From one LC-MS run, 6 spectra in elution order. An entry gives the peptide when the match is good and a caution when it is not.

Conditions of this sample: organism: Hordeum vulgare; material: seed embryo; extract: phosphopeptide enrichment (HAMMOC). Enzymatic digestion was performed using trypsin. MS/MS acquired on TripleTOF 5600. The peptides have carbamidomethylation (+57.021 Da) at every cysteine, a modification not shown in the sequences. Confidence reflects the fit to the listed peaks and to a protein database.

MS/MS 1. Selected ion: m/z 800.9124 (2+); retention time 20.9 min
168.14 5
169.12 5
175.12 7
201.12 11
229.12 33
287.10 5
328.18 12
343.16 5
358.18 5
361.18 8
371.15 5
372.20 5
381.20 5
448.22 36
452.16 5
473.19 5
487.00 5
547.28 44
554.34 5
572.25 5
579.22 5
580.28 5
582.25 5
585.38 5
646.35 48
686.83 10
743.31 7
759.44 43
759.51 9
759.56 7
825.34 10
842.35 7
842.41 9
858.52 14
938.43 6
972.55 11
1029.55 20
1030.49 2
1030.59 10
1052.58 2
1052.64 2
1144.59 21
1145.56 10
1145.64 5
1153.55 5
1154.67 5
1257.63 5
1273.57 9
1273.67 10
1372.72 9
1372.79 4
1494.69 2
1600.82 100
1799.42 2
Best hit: VEVEDGNVLVVSGER
Estimated probability: 99%
Formula: C67H113N19O26
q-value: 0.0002
Fragment annotation: 1600.82: precursor, 646.35: y6, 547.28: y5, 759.44: y7, 448.22: y4, 229.12: b2, 1144.59: y11, 1029.55: y10, 328.18: b3, 972.55: y9, 1372.72: y13, 361.18: y3, 175.12: y1, 743.31: b7, 938.43: b9-NH3, 473.19: int. EVED, 572.25: b5

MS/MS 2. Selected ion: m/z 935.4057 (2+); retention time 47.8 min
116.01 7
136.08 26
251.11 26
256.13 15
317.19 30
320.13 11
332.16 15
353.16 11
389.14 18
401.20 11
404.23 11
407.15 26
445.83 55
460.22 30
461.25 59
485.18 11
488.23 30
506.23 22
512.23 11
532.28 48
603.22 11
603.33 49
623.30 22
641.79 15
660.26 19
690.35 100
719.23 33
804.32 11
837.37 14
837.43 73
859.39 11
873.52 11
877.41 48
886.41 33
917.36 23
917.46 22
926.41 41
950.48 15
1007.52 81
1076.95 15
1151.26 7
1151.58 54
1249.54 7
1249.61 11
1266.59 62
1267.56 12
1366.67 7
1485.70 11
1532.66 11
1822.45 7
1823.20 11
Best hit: YSSS(+79.97)VDGSGLFSAAGSAAR
Estimated probability: 65%
Other contenders: YSS(+79.97)SVDGSGLFSAAGSAAR - 30%
The peaks do not settle the modification site.
Fragment annotation, assuming the first: 690.35: y8, 1007.52: y11, 837.43: y9, 1266.59: y14, 461.25: y5, 1151.58: y13, 603.33: y7, 532.28: y6, 926.41: precursor-H2O++, 886.41: precursor-H3PO4++, 719.23: b6, 317.19: y3, 136.08: immonium Y, 251.11: b2, 407.15: b4-H3PO4, 506.23: b5-H3PO4, 320.13: b3-H2O, 404.23: y4, 1249.61: y14-NH3, 1532.66: y16

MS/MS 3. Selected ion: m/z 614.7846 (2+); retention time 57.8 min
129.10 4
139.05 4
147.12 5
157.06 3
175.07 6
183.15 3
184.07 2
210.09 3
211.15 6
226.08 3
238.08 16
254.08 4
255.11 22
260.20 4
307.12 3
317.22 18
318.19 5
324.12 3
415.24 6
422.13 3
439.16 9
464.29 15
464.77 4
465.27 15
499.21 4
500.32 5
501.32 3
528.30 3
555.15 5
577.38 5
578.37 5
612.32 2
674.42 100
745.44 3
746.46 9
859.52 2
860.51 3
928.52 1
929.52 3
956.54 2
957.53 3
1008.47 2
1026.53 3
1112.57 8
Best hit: DSS(+79.97)NAPLFGLK
Estimated probability: 85%
Other contenders: DS(+79.97)SNAPLFGLK - 10%
The peaks do not settle the modification site.
Formula: C51H82N13O20P
Fragment annotation, assuming the first: 674.42: y6, 317.22: y3, 464.29: y4, 175.07: a2, 415.24: int. PLFG, 555.15: b5, 577.38: y5, 260.20: y2, 129.10: y1-H2O, 464.77: y9-H3PO4++, 1026.53: y9, 859.52: y8, 928.52: y9-H3PO4

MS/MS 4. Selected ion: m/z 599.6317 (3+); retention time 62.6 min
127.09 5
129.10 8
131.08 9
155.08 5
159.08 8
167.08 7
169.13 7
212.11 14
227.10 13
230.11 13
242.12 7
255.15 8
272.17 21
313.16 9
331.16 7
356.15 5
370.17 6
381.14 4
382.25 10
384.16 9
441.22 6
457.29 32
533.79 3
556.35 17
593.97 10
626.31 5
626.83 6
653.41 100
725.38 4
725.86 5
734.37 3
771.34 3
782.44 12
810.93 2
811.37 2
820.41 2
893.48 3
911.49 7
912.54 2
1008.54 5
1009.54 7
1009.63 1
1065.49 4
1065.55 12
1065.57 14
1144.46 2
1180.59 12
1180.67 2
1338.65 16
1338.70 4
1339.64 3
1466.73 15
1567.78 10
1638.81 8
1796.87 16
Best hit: ASATQSADGPEEPVGKPR
Estimated probability: 99%
Formula: C74H121N23O29
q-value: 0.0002
Fragment annotation: 653.41: y6, 457.29: y4, 272.17: y2, 556.35: y5, 1796.87: precursor, 1338.65: y13, 1466.73: y14, 1065.57: y10, 230.11: b3, 1180.59: y11, 1567.78: y15, 313.16: b4-H2O, 131.08: a2, 159.08: b2, 255.15: y2-NH3, 1638.81: y16, 331.16: b4, 911.49: y8, 441.22: b5-H2O, 127.09: int. GP-CO, 155.08: int. GP, 1008.54: y9, 626.31: y12++, 893.48: y8-H2O, 771.34: b9-H2O, 1144.46: b12

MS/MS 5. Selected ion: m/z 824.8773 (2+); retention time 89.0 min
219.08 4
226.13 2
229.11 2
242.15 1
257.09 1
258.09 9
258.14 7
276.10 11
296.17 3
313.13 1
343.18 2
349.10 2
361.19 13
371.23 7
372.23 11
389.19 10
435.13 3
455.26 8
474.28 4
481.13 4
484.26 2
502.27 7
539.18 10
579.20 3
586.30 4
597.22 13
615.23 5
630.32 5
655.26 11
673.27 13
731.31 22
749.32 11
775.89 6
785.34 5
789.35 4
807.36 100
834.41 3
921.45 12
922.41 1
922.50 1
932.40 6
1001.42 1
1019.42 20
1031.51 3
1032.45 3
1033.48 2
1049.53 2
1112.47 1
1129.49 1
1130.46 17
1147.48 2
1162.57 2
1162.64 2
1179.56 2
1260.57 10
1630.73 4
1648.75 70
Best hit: MSGLLQSFTMT(+79.97)PQK
Estimated probability: 98%
Formula: C68H114N17O24PS2
Fragment annotation: 1648.75: precursor, 1019.42: y8, 1130.46: y9-NH3, 361.19: a4, 921.45: y8-H3PO4, 372.23: y3, 276.10: b3, 1260.57: y10, 389.19: b4, 258.09: b3-H2O, 455.26: y4-H3PO4, 371.23: int. SGLL, 258.14: y2-NH3, 502.27: b5, 932.40: y7, 775.89: precursor-H3PO4++, 785.34: y6, 630.32: b6, 219.08: b2, 474.28: a5, 586.30: y5-H3PO4, 834.41: y7-H3PO4, 1179.56: b11-H3PO4, 1162.57: y10-H3PO4, 484.26: b5-H2O, 1147.48: y9, 1001.42: y8-H2O, 1129.49: y9-H2O

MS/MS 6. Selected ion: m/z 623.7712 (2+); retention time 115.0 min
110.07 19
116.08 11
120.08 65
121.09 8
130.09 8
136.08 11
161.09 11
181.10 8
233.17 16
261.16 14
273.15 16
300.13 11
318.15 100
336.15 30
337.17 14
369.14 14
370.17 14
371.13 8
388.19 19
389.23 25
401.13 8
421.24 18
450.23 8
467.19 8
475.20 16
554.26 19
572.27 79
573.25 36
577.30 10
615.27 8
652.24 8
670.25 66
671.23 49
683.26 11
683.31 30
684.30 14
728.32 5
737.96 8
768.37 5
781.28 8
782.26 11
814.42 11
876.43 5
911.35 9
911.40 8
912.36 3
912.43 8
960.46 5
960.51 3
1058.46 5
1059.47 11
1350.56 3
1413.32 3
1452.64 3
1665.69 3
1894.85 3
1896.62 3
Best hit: TSFLQPSDS(+79.97)GK
Estimated probability: 99%
Formula: C50H80N13O22P
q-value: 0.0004
Fragment annotation: 318.15: b3-H2O, 572.27: y6-H3PO4, 670.25: y6, 120.08: immonium F, 573.25: y10++, 336.15: b3, 388.19: y4-H3PO4, 273.15: y3-H3PO4, 161.09: a2, 577.30: b5, 371.13: y3, 911.40: y8, 121.09: immonium F 13C, 615.27: precursor-NH3++, 652.24: y6-H2O, 781.28: y7-NH3, 876.43: b8, 960.46: y9-H3PO4, 1058.46: y9